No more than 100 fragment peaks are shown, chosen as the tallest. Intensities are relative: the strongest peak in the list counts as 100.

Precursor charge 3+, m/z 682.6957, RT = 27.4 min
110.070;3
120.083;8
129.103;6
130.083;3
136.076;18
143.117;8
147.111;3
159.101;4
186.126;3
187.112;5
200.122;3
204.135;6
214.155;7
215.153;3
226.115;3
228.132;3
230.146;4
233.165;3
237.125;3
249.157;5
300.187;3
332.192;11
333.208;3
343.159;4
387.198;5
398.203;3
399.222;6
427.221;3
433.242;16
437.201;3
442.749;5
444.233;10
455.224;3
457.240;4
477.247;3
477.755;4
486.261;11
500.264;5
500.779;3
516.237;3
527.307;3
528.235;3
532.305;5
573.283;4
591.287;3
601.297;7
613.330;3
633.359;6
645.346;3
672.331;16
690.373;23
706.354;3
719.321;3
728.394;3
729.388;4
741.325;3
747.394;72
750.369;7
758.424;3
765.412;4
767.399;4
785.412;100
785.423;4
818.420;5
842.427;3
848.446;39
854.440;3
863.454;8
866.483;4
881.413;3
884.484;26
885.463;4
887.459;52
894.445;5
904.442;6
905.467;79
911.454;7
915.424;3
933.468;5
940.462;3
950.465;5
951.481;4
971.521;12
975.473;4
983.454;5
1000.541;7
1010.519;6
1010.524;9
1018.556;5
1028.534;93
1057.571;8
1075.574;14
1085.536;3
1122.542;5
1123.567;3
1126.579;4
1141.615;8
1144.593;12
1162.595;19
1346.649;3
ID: GSGGKVDALVSGIGTGGTVTGAGK
Chance of being right: 99%
Mods: none
Chemical formula: C85H148N26O32
Error: -4.9 ppm
Cleavages seen: 18 of 23
Assigned peaks: y1 147.111 | y2 204.135 | y4 332.192 | y5 433.242 | y6 532.305 | y7 633.359 | y8 690.373 | y9 747.394 | y10 848.446 | y11 905.467 | y12 1018.556 | y13 1075.574 | y14 1162.595 | b5 387.198 | b6 486.261 | b7 601.297 | b8 672.331 | b9 785.412 | b10 884.484 | b10++ 442.749 | b11 971.521 | b12 1028.534 | b13 1141.615 | y1-H2O 129.103 | y2-H2O 186.126 | y9-H2O 729.388 | y11-H2O 887.459 | y11-H2O++ 444.233 | y12-H2O 1000.541 | y12-H2O++ 500.779 | y13-H2O 1057.571 | y14-H2O 1144.593 | y14-NH3++ 573.283 | b9-H2O 767.399 | b10-H2O 866.483 | b11-H2O++ 477.247 | b11-NH3++ 477.755 | b12-H2O 1010.524 | GIG internal 228.132 | VDAL internal 399.222

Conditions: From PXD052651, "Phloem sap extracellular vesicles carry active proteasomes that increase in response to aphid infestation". Organism: Cucumis melo var. momordica. The study characterises the proteome of extracellular vesicles isolated from melon phloem sap and asks how it changes in response to aphid infestation. Vesicle samples from aphid-infested and non-infested plants were analysed; each run holds two pooled samples, with two runs per condition. Conditions of this sample: material: phloem sap extracellular vesicles. Proteins were proteolysed with trypsin. Data acquired on TripleTOF 5600.